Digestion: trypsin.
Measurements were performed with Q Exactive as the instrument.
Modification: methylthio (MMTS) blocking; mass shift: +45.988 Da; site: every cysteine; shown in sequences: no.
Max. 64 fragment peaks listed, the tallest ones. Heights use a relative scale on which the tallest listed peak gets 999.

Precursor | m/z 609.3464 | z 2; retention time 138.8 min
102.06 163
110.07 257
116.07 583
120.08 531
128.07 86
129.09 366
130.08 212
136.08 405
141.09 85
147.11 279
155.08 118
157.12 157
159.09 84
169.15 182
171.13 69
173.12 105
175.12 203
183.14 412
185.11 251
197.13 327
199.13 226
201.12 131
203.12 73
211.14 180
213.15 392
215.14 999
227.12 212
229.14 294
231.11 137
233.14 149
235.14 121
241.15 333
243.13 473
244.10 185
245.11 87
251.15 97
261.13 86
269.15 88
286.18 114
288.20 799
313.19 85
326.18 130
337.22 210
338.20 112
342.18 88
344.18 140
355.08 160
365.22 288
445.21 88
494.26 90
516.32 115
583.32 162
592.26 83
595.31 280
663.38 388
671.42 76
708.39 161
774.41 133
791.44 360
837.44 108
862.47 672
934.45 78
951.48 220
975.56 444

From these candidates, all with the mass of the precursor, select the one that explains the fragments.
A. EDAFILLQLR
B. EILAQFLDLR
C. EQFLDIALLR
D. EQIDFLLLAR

B - EILAQFLDLR.

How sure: near certain
Annotation: 102.06 = a1, 120.08 = immonium F, 175.12 = y1, 215.14 = a2, 243.13 = b2, 288.20 = y2, 313.19 = int LAQ, 516.32 = y4, 663.38 = y5, 774.41 = y6-NH3, 791.44 = y6, 862.47 = y7, 975.56 = y8